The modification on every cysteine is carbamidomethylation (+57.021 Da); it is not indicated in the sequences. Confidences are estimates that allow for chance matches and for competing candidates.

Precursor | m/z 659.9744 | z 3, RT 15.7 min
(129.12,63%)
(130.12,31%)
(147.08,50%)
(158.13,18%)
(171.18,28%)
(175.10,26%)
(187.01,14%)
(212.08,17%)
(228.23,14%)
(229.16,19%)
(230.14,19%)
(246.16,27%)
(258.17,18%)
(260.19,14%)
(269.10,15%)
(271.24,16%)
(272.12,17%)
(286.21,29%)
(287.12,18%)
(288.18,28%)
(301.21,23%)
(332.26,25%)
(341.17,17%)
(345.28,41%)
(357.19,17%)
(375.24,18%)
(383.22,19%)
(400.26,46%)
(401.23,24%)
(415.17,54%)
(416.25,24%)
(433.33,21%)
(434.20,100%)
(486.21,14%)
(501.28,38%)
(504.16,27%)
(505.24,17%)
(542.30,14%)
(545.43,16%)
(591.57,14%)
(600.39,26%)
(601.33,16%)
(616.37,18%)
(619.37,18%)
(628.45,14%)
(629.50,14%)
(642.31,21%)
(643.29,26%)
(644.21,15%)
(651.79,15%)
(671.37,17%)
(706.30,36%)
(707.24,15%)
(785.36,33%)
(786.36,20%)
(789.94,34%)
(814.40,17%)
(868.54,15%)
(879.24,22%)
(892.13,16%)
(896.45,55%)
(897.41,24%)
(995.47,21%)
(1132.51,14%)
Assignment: LGTQANNM[+15.9949]HVW[+3.9949]SDATGQK
Reliability: high, 90%
Modifications: oxidation on M8 and oxidation to kynurenine on W11 | Monoisotopic mass: 1976.9010 Da | Explained intensity: 33% | Organism: Escherichia coli | Neutral mass: 1976.901 Da | Order taken from the database: L1-G2, A5-M8, D13-A14, G16-Q17
Fragment matches: 147.08: y1; 332.26: y3; 433.33: y4; 619.37: y6; 706.30: y7; 896.45: y8; 995.47: y9; 1132.51: y10; 789.94: y14++; 171.18: b2; 272.12: b3; 400.26: b4; 129.12: y1-H2O; 258.17: y2-NH3; 383.22: b4-NH3; 671.37: a7 or b12-H2O++; 707.24: y7 isotope; 897.41: y8 isotope

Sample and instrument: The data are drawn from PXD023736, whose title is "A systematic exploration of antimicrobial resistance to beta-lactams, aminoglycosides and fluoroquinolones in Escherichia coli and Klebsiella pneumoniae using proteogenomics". Sample source (organism): Escherichia coli. Experimental condition: material: cell pellet; medium: Mueller-Hinton II broth; time: overnight culture. Protease for the digest: trypsin. The spectra come from Orbitrap Fusion Lumos, and fragmentation was by HCD. Expect fragment mass errors of up to 0.5 m/z.